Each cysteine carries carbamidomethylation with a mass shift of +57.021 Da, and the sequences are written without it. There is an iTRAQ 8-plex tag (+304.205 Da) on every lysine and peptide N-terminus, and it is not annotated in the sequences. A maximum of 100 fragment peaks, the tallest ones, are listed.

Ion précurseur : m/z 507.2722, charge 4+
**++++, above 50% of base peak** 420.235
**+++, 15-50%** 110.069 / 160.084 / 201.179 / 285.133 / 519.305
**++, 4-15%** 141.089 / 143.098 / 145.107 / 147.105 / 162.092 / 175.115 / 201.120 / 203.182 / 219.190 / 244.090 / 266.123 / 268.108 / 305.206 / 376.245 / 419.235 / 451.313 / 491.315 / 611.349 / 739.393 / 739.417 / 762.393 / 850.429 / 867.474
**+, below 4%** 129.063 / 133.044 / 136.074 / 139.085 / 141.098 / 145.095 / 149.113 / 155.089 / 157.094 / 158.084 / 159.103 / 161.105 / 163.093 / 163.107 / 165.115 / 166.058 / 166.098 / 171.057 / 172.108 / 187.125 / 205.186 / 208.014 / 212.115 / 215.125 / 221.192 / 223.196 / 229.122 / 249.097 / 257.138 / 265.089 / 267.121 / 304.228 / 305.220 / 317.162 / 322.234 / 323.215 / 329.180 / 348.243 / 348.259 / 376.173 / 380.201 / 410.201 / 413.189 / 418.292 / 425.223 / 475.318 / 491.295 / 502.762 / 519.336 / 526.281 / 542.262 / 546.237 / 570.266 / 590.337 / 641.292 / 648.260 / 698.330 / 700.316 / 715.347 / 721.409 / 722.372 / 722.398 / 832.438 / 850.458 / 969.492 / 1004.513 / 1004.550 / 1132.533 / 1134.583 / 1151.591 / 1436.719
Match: DVAGDIFHQQCK (99%)
Modifications: only the fixed ones
Formula: C74[13C]14H140N24[15N]2O26S
Bonds covered: 10 of 11
Organism: Mus musculus
Interpreted peaks: {"110.069": "imm. H", "133.044": "imm. C(cam)", "244.090": "internal AGD", "257.138": "internal FH-CO", "266.123": "internal HQ", "285.133": "internal FH", "413.189": "internal FHQ", "420.235": "b1", "451.313": "y1", "491.315": "a2", "502.762": "y5^2", "519.305": "b2", "590.337": "b3", "611.349": "y2", "722.372": "y3-NH3", "739.417": "y3", "762.393": "b5", "850.429": "y4-NH3", "867.474": "y4", "1004.513": "y5", "1004.550": "b7-H2O", "1134.583": "y6-NH3", "1151.591": "y6", "1436.719": "y9"}

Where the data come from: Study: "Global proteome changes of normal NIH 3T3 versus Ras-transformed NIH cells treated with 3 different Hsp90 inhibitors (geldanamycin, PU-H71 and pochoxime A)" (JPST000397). Source organism: Mus musculus. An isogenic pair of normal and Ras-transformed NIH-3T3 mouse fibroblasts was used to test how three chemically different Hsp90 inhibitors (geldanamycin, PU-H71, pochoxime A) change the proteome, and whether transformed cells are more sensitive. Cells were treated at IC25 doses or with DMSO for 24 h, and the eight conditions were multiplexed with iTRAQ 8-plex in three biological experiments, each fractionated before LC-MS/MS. Recorded for this sample: material: cultured fibroblast cells; time: 24 h treatment; medium: DMEM with 10% fetal bovine serum; mixed in run: normal NIH-3T3 and Ras-transformed NIH-3T3 cells treated with vehicle (DMSO), geldanamycin, PU-H71 or pochoxime A. Protein digestion was performed with trypsin. Measurements were performed with TripleTOF 5600 as the instrument.